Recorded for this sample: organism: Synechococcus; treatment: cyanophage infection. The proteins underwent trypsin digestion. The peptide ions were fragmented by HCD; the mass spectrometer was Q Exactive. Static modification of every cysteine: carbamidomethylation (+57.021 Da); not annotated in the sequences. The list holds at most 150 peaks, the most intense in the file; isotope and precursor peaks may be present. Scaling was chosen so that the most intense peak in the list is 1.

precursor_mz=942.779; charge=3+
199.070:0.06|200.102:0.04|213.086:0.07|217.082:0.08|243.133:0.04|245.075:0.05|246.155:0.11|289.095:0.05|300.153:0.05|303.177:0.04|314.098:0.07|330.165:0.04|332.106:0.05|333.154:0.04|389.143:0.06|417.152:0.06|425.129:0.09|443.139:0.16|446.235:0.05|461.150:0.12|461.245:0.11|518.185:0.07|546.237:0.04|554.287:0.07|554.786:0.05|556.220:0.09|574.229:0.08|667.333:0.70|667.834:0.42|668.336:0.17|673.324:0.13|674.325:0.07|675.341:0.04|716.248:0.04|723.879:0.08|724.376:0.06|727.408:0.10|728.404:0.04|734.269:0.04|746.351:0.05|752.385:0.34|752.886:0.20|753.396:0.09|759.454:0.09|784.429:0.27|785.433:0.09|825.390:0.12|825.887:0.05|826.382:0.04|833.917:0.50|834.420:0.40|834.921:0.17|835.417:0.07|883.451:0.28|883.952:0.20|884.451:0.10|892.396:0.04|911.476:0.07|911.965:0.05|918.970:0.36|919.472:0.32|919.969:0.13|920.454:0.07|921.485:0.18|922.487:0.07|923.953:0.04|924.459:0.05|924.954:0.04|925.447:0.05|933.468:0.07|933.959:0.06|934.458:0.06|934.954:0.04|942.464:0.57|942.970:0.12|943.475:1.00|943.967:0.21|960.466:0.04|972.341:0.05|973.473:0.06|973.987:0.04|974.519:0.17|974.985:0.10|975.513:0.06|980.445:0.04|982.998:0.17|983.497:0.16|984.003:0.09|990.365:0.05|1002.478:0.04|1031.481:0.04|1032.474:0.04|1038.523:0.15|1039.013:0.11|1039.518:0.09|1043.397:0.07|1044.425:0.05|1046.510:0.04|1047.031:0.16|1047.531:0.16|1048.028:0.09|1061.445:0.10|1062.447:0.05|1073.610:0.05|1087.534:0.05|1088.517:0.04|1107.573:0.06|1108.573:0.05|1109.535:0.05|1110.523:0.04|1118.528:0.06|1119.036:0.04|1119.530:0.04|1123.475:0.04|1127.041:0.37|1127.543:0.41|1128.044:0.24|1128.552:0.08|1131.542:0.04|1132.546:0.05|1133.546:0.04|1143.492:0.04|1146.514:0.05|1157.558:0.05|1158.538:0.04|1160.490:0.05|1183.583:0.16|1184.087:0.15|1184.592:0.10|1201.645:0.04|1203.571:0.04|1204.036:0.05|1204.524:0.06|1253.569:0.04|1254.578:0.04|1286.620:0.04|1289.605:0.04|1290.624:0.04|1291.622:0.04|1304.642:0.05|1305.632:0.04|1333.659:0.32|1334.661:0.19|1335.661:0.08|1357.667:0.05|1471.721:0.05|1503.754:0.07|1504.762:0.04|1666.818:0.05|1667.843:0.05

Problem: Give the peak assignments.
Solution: 246.155 -> y2; 446.235 -> y4; 727.408 -> y7; 784.429 -> y8; 921.485 -> y9; 461.245 -> y9^2; 1107.573 -> y10; 554.287 -> y10^2; 1333.659 -> y12; 667.333 -> y12^2; 723.879 -> y13^2; 1503.754 -> y14; 752.385 -> y14^2; 1666.818 -> y15; 833.917 -> y15^2; 883.451 -> y16^2; 918.970 -> y17^2; 982.998 -> y18^2; 1047.031 -> y19^2; 1127.041 -> y20^2; 1183.583 -> y21^2; 1291.622 -> y23^2; 245.075 -> b2; 332.106 -> b3; 461.150 -> b4; 574.229 -> b5; 734.269 -> b6; 1160.490 -> b10; 973.987 -> y18-18^2; 1038.523 -> y19-17^2; 1118.528 -> y20-17^2; 314.098 -> b3-18; 443.139 -> b4-18; 556.220 -> b5-18; 716.248 -> b6-18; 1043.397 -> b9-18; 217.082 -> a2; 546.237 -> a5; 200.102 -> int QA; 243.133 -> int EL; 289.095 -> int CQ; 330.165 -> int SEL; 417.152 -> int CQQ; 554.786 -> y10^2 isotope; 667.834 -> y12^2 isotope; 668.336 -> y12^2 2nd isotope; 724.376 -> y13^2 isotope; 752.886 -> y14^2 isotope; 785.433 -> y8 isotope; 834.420 -> y15^2 isotope; 834.921 -> y15^2 2nd isotope; 835.417 -> y15^2 3rd isotope; 883.952 -> y16^2 isotope; 884.451 -> y16^2 2nd isotope; 919.472 -> y17^2 isotope; 919.969 -> y17^2 2nd isotope; 922.487 -> y9 isotope; 983.497 -> y18^2 isotope; 984.003 -> y18^2 2nd isotope; 1047.531 -> y19^2 isotope; 1048.028 -> y19^2 2nd isotope; 1108.573 -> y10 isotope; 1119.036 -> y20-17^2 isotope; 1119.530 -> y20-17^2 2nd isotope; 1127.543 -> y20^2 isotope; 1128.044 -> y20^2 2nd isotope; 1128.552 -> y20^2 3rd isotope; 1184.087 -> y21^2 isotope; 1184.592 -> y21^2 2nd isotope; 1334.661 -> y12 isotope; 1335.661 -> y12 2nd isotope; 1504.762 -> y14 isotope

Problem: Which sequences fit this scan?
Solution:
1. EDSELCQQAVYGLPEWHGPAIAEAR: 99%

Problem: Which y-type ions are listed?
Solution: y2, y4, y7, y8, y9, y10, y12, y13, y14, y15, y16, y17, y18, y19, y20, y21 and y23.

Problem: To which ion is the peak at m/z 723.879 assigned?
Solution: Ion: y13^2. m/z: 723.879. Corresponds to the last 13 residues (LPEWHGPAIAEAR), charge 2+.

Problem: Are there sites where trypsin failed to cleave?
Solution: No.